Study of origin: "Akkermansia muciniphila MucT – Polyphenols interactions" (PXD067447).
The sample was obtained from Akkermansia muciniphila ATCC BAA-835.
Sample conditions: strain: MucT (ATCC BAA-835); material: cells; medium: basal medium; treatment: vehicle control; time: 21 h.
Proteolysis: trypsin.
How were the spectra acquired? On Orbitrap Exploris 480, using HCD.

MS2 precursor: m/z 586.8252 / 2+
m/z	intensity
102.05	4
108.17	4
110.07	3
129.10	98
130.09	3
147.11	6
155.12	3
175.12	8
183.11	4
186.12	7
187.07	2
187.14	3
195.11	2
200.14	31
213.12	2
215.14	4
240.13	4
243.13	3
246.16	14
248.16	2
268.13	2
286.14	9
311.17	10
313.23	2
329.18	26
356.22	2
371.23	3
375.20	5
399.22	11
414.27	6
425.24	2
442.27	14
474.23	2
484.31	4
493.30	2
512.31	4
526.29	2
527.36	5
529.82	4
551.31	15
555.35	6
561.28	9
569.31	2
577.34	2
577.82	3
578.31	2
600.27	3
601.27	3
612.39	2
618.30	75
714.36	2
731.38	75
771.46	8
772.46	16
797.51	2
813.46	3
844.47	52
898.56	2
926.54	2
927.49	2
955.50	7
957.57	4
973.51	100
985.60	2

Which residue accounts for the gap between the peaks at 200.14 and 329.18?
Spacing 129.04 -> glutamate (E), residue mass 129.04.

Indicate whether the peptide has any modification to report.
The answer is no.

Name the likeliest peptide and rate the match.
AKEILGWEAR (0.99)

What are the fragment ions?
102.05 -> imm E | 175.12 -> y1 | 183.11 -> b2-NH3 | 200.14 -> b2 | 215.14 -> int(EI-CO) | 243.13 -> int(EI) | 246.16 -> y2 | 311.17 -> b3-H2O | 329.18 -> b3 | 356.22 -> int(EIL) | 371.23 -> int(KEI) | 375.20 -> y3 | 414.27 -> a4 | 425.24 -> b4-NH3 | 442.27 -> b4 | 484.31 -> int(KEIL) | 551.31 -> y9^2 | 555.35 -> b5 | 561.28 -> y4 | 577.82 -> p-H2O^2 | 578.31 -> p-NH3^2 | 601.27 -> y5-NH3 | 618.30 -> y5 | 714.36 -> y6-NH3 | 731.38 -> y6 | 844.47 -> y7 | 927.49 -> b8 | 955.50 -> y8-H2O | 973.51 -> y8

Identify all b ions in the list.
b2, b3, b4, b5 and b8.

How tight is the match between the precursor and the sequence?
Calculated m/z 586.8248 implies an error of +0.8 ppm.

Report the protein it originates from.
UDP-glucose 4-epimerase (Amuc_1125, B2UR66), residues 297 to 306.

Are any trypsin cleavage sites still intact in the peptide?
missed=1; after K2.